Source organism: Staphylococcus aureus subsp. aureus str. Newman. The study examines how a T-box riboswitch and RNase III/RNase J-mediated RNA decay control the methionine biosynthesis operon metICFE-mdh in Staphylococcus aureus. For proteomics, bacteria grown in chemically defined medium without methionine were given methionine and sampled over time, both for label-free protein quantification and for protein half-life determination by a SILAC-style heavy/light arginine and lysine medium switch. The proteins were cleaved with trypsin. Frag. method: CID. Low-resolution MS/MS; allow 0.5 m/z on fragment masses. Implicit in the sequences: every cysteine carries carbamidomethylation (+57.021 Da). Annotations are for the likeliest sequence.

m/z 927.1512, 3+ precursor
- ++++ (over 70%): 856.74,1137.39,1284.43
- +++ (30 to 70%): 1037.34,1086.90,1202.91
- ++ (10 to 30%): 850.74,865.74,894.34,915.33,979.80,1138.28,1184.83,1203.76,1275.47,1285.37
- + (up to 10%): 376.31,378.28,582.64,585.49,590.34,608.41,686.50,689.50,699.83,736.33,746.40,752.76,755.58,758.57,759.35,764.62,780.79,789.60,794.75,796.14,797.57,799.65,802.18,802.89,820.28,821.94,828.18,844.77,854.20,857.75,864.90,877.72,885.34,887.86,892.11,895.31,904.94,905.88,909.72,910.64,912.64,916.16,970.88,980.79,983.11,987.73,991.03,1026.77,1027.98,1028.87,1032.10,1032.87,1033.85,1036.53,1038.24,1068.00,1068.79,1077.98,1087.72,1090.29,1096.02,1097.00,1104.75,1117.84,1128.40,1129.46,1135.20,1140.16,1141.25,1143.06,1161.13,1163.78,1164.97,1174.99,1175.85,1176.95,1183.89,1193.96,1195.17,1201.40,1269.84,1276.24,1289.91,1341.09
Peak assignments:
mz,ion
376.31,b3
608.41,b5
686.50,y6
802.18,y21+++
856.74,y22+++
865.74,y15++
894.34,y23+++
912.64,y8
915.33,y16++
979.80,y17++
1026.77,y9
1037.34,y18++
1086.90,y19++
1137.39,y20++ or b10
1163.78,y10
1164.97,y10 isotope
1202.91,y21++
1275.47,y22-H2O++ or y22-NH3++
1284.43,y22++
Peptide matches:
  VLYMTVDEVSDEK[+8.0142]VHNIITTLSEK[+8.0142] (0.99)
Modified residues: a heavy SILAC label on K13 and a heavy SILAC label on K24
Intensity explained: 60%
Backbone bonds with an ion: 12 of 23
From protein: Phosphoribosylformylglycinamidine synthase subunit PurS (purS, A0A8G2HZG4)
Protein positions: 42-65
Organism: Staphylococcus aureus
Precursor neutral mass: 2778.432 Da
Stretches of unproven order: M4-T5, S10-V14, T19-K24